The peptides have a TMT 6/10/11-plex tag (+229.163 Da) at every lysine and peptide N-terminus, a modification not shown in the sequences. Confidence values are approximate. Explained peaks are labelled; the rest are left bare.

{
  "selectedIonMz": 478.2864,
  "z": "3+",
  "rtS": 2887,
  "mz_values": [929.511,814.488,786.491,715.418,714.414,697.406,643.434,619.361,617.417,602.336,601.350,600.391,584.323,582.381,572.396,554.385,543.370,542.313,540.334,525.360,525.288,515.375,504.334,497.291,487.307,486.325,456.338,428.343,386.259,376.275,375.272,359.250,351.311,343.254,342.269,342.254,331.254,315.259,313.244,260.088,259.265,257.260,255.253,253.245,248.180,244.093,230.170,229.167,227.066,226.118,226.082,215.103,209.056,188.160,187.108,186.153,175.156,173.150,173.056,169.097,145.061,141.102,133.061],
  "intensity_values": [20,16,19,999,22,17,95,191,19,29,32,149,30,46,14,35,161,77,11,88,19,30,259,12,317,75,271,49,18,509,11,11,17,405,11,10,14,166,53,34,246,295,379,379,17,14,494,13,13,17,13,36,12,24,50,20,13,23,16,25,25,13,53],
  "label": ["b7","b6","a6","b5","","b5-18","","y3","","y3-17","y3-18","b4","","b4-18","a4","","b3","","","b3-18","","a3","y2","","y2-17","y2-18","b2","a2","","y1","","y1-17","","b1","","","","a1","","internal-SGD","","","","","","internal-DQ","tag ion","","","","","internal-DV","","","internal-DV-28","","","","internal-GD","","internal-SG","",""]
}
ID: LLSGDVDQK - high
Monoisotopic mass: 1431.8339 Da
Precursor mass error: +2.4 ppm
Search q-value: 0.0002
From protein: Calreticulin (KIW84_064128, A0A9D4WAS3)
Neutral mass: 1431.837 Da

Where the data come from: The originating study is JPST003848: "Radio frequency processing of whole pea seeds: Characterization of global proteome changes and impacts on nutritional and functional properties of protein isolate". Species: Lathyrus oleraceus subsp. oleraceus. Digestion: trypsin. The measurements were made on Q Exactive.